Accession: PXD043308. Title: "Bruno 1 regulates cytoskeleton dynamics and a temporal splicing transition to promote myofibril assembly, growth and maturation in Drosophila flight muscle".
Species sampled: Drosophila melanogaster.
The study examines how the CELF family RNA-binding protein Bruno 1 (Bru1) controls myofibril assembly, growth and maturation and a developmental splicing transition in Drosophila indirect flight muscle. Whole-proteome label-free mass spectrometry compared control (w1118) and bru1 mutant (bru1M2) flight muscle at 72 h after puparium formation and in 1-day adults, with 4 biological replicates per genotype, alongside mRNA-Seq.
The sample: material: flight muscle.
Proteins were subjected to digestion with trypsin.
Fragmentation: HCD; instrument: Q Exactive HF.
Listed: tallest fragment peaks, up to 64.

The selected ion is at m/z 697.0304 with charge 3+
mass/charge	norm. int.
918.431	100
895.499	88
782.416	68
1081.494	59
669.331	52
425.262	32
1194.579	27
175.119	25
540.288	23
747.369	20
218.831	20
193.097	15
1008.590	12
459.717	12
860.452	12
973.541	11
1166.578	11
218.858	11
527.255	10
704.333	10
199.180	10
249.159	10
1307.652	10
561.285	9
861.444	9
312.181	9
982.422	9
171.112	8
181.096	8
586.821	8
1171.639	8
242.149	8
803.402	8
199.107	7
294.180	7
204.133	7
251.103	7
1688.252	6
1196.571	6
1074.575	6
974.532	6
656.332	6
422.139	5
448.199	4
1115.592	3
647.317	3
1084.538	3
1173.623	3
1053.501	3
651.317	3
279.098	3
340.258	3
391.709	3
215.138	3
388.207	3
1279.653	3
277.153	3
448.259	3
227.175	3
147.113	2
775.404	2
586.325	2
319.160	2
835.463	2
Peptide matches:
1) FDRDLGVDYILLEDLHR (confident, 99%)
Modified residues: none
Mass error: +2.6 ppm
Intensity explained: 72%
Backbone bonds with an ion: 12 of 16
Neutral mass: 2088.069 Da
Order not fixed by the main ion series: F1-L5
Peak identities: LG internal 171.112 | y(1) 175.119 | IL-CO internal 199.180 | IL internal 227.175 | YI-CO internal 249.159 | DY-CO internal 251.103 | YI internal 277.153 | DY internal 279.098 | y(2) 312.181 | ILL internal 340.258 | y(6)++ 391.709 | y(3) 425.262 | y(7)++ 448.259 | b(8)++ 459.717 | y(4) 540.288 | y(9)++ 586.325 | b(5) 647.317 | y(5)-H2O 651.317 | y(5) 669.331 | b(6) 704.333 | b(13)++ 775.404 | y(6) 782.416 | b(7) 803.402 | y(7) 895.499 | b(8) 918.431 | y(8) 1008.590 | a(9) 1053.501 | b(9) 1081.494 | a(10) 1166.578 | y(9) 1171.639 | b(10) 1194.579 | b(11) 1307.652